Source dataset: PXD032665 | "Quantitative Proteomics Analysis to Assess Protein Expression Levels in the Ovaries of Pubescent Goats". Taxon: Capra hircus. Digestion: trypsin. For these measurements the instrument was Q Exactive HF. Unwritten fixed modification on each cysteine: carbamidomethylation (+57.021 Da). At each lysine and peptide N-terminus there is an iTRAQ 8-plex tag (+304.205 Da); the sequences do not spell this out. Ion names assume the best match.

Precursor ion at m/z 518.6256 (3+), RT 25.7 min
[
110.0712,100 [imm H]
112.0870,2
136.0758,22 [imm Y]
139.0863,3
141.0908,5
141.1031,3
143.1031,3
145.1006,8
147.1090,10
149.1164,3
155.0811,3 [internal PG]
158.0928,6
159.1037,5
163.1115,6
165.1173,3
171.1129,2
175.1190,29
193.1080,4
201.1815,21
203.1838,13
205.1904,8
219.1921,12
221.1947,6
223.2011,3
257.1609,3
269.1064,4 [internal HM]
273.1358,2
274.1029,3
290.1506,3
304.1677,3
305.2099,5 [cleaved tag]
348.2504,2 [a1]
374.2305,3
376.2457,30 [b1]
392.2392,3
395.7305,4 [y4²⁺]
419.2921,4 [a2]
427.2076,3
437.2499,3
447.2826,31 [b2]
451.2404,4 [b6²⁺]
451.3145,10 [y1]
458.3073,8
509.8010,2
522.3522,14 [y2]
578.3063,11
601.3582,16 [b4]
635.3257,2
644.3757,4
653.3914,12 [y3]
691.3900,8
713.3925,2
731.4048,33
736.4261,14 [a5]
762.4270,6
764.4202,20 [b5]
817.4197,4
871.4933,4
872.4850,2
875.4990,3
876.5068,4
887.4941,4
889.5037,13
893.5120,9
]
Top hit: AAPGYHMAK
Posterior probability: 0.99
PTMs: only the fixed ones | Molecular formula: C56[13C]14H112N18[15N]2O17S | Precursor error: -6.2 ppm | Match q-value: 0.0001
Looks chimeric with: SGELAVR/2 at m/z 518.31, with y1 = 175.12 | y4 = 458.31 | b3 = 578.31 | b4 = 691.39 | b5 = 762.43